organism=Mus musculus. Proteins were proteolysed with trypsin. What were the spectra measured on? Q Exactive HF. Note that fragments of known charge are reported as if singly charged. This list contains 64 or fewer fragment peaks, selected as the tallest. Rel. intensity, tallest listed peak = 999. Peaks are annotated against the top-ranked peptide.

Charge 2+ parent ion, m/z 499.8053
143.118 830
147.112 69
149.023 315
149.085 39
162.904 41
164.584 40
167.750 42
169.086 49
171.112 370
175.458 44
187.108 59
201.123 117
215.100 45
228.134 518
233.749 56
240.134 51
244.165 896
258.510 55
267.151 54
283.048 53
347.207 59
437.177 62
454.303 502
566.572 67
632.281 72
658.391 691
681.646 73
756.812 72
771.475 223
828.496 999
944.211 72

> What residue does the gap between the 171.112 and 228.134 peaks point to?
The spacing comes out at 57.022. That corresponds to glycine (G), residue mass 57.021.

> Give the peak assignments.
147.112: y1 +K; 244.165: y2 +P; 454.303: y4 +PL; 658.391: y6 +GF; 771.475: y7 +L; 828.496: y8 +G; 171.112: b2 +GL; 228.134: b3 +G; 143.118: a2

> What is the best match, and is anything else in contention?
GLGLGFPLPK 99%

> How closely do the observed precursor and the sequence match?
theoretical_mz=499.8053; error=0.0 ppm.

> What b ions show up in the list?
b2 and b3.